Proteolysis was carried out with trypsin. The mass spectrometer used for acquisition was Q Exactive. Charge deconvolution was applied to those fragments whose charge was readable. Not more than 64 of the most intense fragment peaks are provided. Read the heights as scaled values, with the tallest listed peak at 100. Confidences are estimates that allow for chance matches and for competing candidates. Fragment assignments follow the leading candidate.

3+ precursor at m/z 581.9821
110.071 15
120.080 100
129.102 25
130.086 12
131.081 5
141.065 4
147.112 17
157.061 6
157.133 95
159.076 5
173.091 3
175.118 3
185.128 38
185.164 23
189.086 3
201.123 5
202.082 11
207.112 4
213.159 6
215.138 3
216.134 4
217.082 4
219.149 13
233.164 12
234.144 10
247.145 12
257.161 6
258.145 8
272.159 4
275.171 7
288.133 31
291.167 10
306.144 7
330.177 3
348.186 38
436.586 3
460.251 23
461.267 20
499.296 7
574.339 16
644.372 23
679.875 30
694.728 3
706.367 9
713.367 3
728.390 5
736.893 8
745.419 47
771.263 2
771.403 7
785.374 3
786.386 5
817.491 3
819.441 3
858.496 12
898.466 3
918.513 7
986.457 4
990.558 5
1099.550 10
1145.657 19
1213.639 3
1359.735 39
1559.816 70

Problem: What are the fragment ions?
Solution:
147.112: y1 +K
234.144: y2 +S
291.167: y3 +G
348.186: y4 +G
461.267: y5 +I
990.558: y10
679.875: y13 2+ +PDR
736.893: y14 2+ +N
1559.816: y15 +S
185.128: b2 +AL
272.159: b3 +S
1099.550: b10
129.102: y1-H2O
130.086: y1-NH3
216.134: y2-H2O
330.177: y4-H2O
771.403: y15-H2O 2+
157.133: a2
173.091: int. TA
201.123: int. LS
202.082: int. SN
120.080: F immonium

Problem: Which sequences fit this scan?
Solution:
- ALSNPDRPFTAIIGGSK 99%

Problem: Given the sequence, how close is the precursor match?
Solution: The theoretical m/z is 581.9845, which gives an error of -4.0 ppm.